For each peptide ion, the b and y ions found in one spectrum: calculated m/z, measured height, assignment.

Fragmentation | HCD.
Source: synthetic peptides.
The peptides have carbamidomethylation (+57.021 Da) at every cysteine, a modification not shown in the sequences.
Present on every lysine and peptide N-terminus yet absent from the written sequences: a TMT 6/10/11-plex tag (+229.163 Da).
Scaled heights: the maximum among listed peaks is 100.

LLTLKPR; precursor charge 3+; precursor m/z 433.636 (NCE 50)
[
[175.119, 55] y1
[272.172, 41] y2
[343.254, 100] b1
[456.338, 59] b2
[514.368, 4] b5^2
[557.386, 31] b3
[629.430, 2] y3
[670.470, 4] b4
[742.514, 2] y4
[843.561, 4] y5
[956.645, 2] y6
]

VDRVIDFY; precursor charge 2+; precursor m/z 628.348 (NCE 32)
[
[182.081, 4] y1
[329.150, 4] y2
[329.239, 1] b1
[350.221, 2] b4^2
[406.763, 4] b5^2
[444.266, 7] b2
[464.277, 100] b6^2
[537.811, 8] b7^2
[600.367, 2] b3
[812.430, 5] y6
[927.546, 3] b6
[1074.615, 1] b7
]

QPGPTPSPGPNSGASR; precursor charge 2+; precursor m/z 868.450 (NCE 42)
[
[175.119, 11] y1
[262.151, 2] y2
[333.188, 1] y3
[358.229, 100] b1
[373.183, 1] y8^2
[390.210, 6] y4
[421.709, 15] y9^2
[455.282, 4] b2
[465.225, 2] y10^2
[477.242, 6] y5
[512.303, 10] b3
[513.752, 3] y11^2
[591.284, 2] y6
[609.356, 1] b4
[688.337, 7] y7
[689.839, 4] y15^2
[710.403, 7] b5
[745.359, 6] y8
[842.411, 29] y9
[894.488, 4] b7
[929.444, 6] y10
[1026.496, 32] y11
[1048.562, 1] b9
[1127.544, 2] y12
[1224.597, 4] y13
[1281.618, 6] y14
[1378.671, 25] y15
]

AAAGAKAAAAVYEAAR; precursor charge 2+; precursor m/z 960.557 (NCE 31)
[
[175.119, 89] y1
[301.207, 89] b1
[317.193, 81] y3
[372.244, 80] b2
[443.282, 67] b3
[500.303, 20] b4
[571.340, 42] b5
[609.299, 31] y5
[656.411, 39] b11^2
[737.943, 23] b12^2
[739.420, 39] y13^2
[774.938, 58] y14^2
[779.405, 29] y7
[802.464, 57] b13^2
[810.457, 100] y15^2
[837.983, 46] b14^2
[873.501, 60] b15^2
[921.479, 42] y9
[992.516, 40] y10
[999.635, 38] b7
[1141.709, 28] b9
[1477.832, 31] y13
]

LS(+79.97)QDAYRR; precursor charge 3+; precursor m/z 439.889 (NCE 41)
[
[166.114, 2] y2^2
[175.119, 60] y1
[247.645, 6] y3^2
[283.164, 100] y4^2
[331.220, 2] y2
[340.677, 3] y5^2
[343.254, 19] b1
[404.707, 2] y6^2
[494.283, 2] y3
[565.320, 4] y4
[680.347, 1] y5
]

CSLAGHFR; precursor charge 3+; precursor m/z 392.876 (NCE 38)
[
[175.119, 90] y1
[230.127, 35] y3^2
[258.638, 13] y4^2
[322.187, 82] y2
[459.246, 34] y3
[477.233, 100] b2
[516.268, 83] y4
[587.305, 51] y5
[590.317, 14] b3
[700.389, 6] y6
[718.376, 6] b5
]

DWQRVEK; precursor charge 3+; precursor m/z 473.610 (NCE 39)
[
[253.163, 3] y2^2
[345.197, 100] b1
[376.276, 72] y1
[380.748, 6] y4^2
[408.222, 20] b4^2
[444.777, 3] y5^2
[457.756, 4] b5^2
[505.318, 69] y2
[522.277, 11] b6^2
[531.276, 84] b2
[537.817, 62] y6^2
[604.387, 38] y3
[659.335, 20] b3
]

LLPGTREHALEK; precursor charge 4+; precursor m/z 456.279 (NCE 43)
[
[343.254, 100] b1
[376.276, 73] y1
[378.559, 3] b8^3
[434.284, 35] b6^2
[456.338, 64] b2
[498.806, 41] b7^2
[505.318, 89] y2
[567.335, 47] b8^2
[602.854, 5] b9^2
[610.413, 4] b4
[618.402, 23] y3
[635.359, 3] y9^2
[683.886, 3] y10^2
[689.440, 6] y4
[711.460, 4] b5
[996.604, 1] b7
]

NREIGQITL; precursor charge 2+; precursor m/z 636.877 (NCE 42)
[
[132.102, 12] y1
[233.150, 33] y2
[344.213, 5] b1
[371.724, 4] b4^2
[400.235, 20] b5^2
[464.264, 100] b6^2
[500.314, 5] b2
[520.806, 11] b7^2
[571.330, 6] b8^2
[629.357, 4] b3
[799.462, 12] b5
[927.521, 23] b6
[1040.605, 1] b7
]

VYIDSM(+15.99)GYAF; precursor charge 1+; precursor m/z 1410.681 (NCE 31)
[
[329.239, 34] b1
[492.302, 52] b2
[605.386, 32] b3
[720.413, 100] b4
[807.445, 38] b5
[954.480, 7] b6
[1011.502, 8] b7
[1174.565, 11] b8
[1245.602, 6] b9
]

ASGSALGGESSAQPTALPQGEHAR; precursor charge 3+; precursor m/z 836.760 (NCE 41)
[
[175.119, 12] y1
[246.156, 6] y2
[301.207, 12] b1
[383.215, 21] y3
[388.239, 7] b2
[397.699, 8] y7^2
[445.261, 7] b3
[512.258, 2] y4
[532.293, 32] b4
[569.279, 13] y5
[603.330, 100] b5
[697.338, 8] y6
[716.414, 67] b6
[773.435, 38] b7
[794.390, 83] y7
[830.457, 38] b8
[907.474, 13] y8
[959.500, 25] b9
[978.512, 13] y9
[1046.532, 10] b10
[1079.559, 11] y10
[1133.564, 11] b11
[1176.612, 63] y11
[1204.601, 6] b12
[1304.671, 6] y12
[1332.659, 5] b13
[1375.708, 2] y13
[1462.740, 1] y14
]